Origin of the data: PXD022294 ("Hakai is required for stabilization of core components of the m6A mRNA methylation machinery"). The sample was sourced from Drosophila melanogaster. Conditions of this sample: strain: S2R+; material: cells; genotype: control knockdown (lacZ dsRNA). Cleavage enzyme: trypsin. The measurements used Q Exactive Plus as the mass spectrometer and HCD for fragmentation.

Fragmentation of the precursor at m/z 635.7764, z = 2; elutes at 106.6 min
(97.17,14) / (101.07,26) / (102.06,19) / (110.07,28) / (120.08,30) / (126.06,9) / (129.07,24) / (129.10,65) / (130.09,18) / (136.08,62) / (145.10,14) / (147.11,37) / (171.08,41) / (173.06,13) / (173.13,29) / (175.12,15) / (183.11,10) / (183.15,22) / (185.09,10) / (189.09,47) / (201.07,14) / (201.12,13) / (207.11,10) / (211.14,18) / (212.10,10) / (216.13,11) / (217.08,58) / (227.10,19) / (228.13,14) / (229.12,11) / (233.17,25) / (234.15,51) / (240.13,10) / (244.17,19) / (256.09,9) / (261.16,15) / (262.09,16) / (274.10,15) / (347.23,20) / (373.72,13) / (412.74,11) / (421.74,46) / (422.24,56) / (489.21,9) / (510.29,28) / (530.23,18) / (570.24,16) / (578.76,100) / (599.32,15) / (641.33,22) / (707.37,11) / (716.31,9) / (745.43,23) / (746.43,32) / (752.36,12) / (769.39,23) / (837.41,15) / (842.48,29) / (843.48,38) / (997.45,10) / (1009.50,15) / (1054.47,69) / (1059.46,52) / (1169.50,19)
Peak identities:
mz,ion
101.07,imm. Q
129.10,y1-H2O
130.09,y1-NH3
136.08,imm. Y
147.11,y1
189.09,a2
216.13,y2-H2O
217.08,b2
234.15,y2
256.09,b3-H2O
274.10,b3
347.23,y3
510.29,y4
641.33,y5
752.36,y6-NH3
769.39,y6
997.45,y7
1054.47,y8
1169.50,y9
Assignment: TDGC[Nethylmaleimide]QMYLSK
Confidence in the match: 0.99
Could also be: -
Modifications: N-ethylmaleimide on C4
Theoretical neutral mass: 1269.5370 Da
Intensity explained: 38%
Bond coverage: 9 of 9
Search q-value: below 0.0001
Species: Drosophila melanogaster
Order not fixed by the main ion series: none